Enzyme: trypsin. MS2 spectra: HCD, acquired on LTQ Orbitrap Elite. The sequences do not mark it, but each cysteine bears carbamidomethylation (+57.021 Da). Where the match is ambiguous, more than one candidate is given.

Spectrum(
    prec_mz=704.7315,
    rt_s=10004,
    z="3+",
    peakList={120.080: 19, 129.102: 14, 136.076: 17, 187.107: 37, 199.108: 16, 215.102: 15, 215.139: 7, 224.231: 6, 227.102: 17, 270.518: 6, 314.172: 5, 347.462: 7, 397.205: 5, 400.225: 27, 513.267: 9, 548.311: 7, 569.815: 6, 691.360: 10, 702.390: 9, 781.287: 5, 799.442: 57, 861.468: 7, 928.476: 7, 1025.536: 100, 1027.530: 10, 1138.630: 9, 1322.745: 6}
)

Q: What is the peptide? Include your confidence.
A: DVVTYLVALIPEPSAQQLR (confident, 99%)

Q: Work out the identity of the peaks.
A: 136.08 (imm(Y)), 187.11 (a2), 199.11 (internal-PE-CO), 215.10 (b2), 227.10 (internal-PE), 314.17 (b3), 397.21 (b4-H2O), 400.23 (y7^2), 513.27 (y9^2), 569.82 (y10^2), 691.36 (b6), 702.39 (y6), 799.44 (y7), 861.47 (b8), 928.48 (y8), 1025.54 (y9), 1138.63 (y10), 1322.75 (y12)

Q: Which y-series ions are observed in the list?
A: y6, y7, y8, y9, y10 and y12.

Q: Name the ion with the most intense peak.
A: What appears at m/z 1025.536 is y9, namely the last 9 residues (PEPSAQQLR), charge 1+.

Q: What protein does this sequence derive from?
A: Apolipoprotein B-100 (APOB, P04114), residues 409 to 427.

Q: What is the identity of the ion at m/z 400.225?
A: That's y7^2 at m/z 400.225, in other words the last 7 residues (PSAQQLR), charge 2+.